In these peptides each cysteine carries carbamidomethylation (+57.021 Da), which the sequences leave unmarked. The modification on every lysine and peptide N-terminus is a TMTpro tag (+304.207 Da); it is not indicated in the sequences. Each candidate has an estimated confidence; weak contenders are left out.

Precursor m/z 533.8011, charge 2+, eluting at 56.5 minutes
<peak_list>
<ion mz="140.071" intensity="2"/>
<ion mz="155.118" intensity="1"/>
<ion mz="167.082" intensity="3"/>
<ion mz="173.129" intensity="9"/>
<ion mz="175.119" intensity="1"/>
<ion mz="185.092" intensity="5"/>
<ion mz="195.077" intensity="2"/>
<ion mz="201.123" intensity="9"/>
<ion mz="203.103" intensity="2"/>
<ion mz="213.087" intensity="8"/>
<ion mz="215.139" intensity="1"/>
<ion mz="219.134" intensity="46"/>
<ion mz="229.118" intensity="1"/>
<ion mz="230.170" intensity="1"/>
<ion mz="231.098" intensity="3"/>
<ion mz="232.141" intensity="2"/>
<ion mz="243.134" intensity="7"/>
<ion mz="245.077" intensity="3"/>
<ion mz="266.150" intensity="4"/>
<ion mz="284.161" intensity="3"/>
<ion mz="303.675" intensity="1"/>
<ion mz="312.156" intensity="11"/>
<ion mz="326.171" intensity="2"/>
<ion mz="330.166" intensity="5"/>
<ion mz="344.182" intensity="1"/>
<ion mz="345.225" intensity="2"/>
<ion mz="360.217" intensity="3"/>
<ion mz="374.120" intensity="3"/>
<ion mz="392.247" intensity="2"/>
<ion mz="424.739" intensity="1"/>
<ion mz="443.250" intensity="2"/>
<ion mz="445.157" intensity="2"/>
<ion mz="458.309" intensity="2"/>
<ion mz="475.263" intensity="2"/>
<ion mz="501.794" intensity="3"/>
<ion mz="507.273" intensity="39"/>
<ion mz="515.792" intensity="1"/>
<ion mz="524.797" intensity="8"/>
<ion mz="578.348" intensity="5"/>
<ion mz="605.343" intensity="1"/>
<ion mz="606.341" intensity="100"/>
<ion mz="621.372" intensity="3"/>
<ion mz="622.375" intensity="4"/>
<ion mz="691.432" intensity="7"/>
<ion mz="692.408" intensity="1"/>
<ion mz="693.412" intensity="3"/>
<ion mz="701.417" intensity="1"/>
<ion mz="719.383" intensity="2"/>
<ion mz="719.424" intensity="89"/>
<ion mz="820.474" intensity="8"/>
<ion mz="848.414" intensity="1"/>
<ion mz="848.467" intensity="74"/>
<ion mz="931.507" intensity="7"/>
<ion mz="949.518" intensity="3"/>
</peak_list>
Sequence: SDVLETV
How sure: 99%
Competing matches: nothing close
Mods: only the fixed ones
Molecular formula: C40[13C]7H80N8[15N]2O17
Share of listed intensity explained: 84%
Bonds covered: 6 of 6
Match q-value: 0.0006
Protein match: Microtubule-associated protein 1B (Map1b, P14873)
Position in protein: 104-110
Taxon: Mus musculus
Peptide ends: one end was not made by the enzyme
Labelled peaks:
y2-H2O+: 201.123
internal ET-CO: 203.103
internal ET-H2O: 213.087
internal LE-CO: 215.139
y2+: 219.134
internal ET: 231.098
internal LE: 243.134
internal LET-H2O: 326.171
y3-H2O+: 330.166
internal LET: 344.182
b1+: 392.247
y4-H2O+: 443.250
b2+: 507.273
p-H2O++: 524.797
a3+: 578.348
b3+: 606.341
a4+: 691.432
b4-H2O+: 701.417
b4+: 719.424
a5+: 820.474
b5+: 848.467
b6-H2O+: 931.507
b6+: 949.518

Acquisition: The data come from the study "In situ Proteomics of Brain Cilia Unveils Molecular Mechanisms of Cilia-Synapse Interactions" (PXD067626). The sample originates from Mus musculus. Sample conditions: extract: streptavidin-enriched biotinylated proteins; fraction: fraction 1. Proteins were subjected to digestion with trypsin. MS/MS fragmentation: HCD.